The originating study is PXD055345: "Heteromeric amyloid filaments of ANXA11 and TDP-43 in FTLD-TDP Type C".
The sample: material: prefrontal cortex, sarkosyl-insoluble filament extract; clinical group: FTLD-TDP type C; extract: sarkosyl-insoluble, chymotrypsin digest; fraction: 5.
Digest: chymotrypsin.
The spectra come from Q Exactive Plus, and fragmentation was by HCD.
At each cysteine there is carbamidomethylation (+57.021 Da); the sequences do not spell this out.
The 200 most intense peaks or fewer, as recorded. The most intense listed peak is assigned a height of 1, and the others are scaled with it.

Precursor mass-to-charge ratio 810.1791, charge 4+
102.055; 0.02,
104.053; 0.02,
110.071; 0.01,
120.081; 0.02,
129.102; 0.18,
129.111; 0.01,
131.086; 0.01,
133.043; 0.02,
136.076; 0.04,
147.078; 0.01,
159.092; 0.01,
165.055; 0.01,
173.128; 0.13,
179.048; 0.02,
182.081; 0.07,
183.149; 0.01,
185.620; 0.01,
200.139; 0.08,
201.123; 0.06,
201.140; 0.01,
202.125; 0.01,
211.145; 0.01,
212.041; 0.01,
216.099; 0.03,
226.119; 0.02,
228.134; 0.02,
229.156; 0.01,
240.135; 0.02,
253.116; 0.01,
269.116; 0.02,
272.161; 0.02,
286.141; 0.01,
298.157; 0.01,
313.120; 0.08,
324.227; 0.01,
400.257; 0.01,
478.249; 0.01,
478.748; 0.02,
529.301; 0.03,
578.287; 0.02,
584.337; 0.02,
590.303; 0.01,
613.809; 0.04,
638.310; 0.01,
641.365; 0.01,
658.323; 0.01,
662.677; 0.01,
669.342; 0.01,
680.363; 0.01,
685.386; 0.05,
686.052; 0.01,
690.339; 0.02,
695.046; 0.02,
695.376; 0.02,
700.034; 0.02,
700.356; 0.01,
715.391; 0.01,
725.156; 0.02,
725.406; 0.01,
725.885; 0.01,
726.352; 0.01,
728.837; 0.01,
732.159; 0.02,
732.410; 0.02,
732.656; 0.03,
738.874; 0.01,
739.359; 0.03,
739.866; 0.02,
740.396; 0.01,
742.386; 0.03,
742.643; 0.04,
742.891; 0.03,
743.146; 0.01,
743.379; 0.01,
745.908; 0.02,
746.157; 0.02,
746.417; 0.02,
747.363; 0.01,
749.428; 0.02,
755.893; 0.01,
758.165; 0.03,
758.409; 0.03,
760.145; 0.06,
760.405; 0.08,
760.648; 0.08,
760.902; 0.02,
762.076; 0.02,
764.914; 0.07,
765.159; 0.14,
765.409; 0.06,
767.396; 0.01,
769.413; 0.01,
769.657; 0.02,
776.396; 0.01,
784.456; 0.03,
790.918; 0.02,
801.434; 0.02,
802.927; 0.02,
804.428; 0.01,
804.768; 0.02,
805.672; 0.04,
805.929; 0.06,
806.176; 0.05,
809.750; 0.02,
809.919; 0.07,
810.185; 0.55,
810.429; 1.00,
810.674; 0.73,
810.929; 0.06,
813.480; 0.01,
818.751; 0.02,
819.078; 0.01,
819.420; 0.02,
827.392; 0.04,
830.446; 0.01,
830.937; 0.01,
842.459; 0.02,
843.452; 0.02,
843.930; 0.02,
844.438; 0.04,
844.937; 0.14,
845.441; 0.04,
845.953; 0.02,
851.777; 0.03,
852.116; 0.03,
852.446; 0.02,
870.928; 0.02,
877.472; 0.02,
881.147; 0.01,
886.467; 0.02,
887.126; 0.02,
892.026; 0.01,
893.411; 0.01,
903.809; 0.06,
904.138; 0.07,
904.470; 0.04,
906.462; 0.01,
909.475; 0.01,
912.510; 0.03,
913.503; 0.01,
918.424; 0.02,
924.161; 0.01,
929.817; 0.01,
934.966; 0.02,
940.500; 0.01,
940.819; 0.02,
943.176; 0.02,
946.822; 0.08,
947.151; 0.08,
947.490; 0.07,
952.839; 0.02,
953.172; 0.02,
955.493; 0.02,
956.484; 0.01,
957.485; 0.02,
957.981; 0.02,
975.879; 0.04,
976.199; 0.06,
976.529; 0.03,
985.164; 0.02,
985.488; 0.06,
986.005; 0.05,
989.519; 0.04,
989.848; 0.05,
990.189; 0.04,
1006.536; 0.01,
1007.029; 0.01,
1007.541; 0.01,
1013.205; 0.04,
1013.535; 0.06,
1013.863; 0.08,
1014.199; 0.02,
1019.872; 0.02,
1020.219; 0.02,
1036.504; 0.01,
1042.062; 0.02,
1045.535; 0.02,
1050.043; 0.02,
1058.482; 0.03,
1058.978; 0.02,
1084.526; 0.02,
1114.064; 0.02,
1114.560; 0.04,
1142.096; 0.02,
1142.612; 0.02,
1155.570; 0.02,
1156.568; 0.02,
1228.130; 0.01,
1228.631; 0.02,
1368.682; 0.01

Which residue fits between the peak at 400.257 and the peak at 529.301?
Spacing 129.044 -> glutamate (E), residue mass 129.043.

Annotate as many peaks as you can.
* 182.081 = y1
* 313.120 = y2
* 726.352 = y6
* 827.392 = y7
* 955.493 = y8
* 478.249 = y8²⁺
* 1084.526 = y9
* 1155.570 = y10
* 578.287 = y10²⁺
* 613.809 = y11²⁺
* 728.837 = y13²⁺
* 870.928 = y16²⁺
* 934.966 = y17²⁺
* 985.488 = y18²⁺
* 700.034 = y19³⁺
* 1114.064 = y20²⁺
* 818.751 = y23³⁺
* 851.777 = y24³⁺
* 903.809 = y26³⁺
* 946.822 = y27³⁺
* 989.519 = y28³⁺
* 742.386 = y28⁴⁺
* 1013.205 = y29³⁺
* 760.145 = y29⁴⁺
* 201.123 = b2
* 272.161 = b3
* 400.257 = b4
* 529.301 = b5
* 685.386 = b7
* 784.456 = b8
* 912.510 = b10
* 749.428 = b15²⁺
* 1006.536 = b20²⁺
* 1042.062 = b21²⁺
* 695.046 = b21³⁺
* 1142.096 = b23²⁺
* 804.428 = b24³⁺
* 975.879 = b29³⁺
* 173.128 = a2
* 805.672 = parent-H2O⁴⁺
* 805.929 = parent-NH3⁴⁺
* 810.185 = parent⁴⁺
* 228.134 = int. VGA
* 286.141 = int. EGV
* 102.055 = immonium E
* 104.053 = immonium M
* 136.076 = immonium Y
* 202.125 = b2 iso1
* 478.748 = y8²⁺ iso1
* 695.376 = b21³⁺ iso1
* 742.643 = y28⁴⁺ iso1
* 742.891 = y28⁴⁺ iso2
* 743.146 = y28⁴⁺ iso3
* 804.768 = b24³⁺ iso1
* 806.176 = parent-NH3⁴⁺ iso1
* 810.429 = parent⁴⁺ iso1
* 810.674 = parent⁴⁺ iso2
* 810.929 = parent⁴⁺ iso3
* 819.078 = y23³⁺ iso1
* 852.116 = y24³⁺ iso1
* 852.446 = y24³⁺ iso2
* 904.138 = y26³⁺ iso1
* 904.470 = y26³⁺ iso2
* 947.151 = y27³⁺ iso1
* 947.490 = y27³⁺ iso2
* 989.848 = y28³⁺ iso1
* 990.189 = y28³⁺ iso2
* 1007.029 = b20²⁺ iso1
* 1013.535 = y29³⁺ iso1
* 1013.863 = y29³⁺ iso2
* 1014.199 = y29³⁺ iso3
* 1114.560 = y20²⁺ iso1
* 1156.568 = y10 iso1

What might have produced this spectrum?
1. SIAKEGVVGAVEKTKQGVTEAAEKTKEGVMY, 99%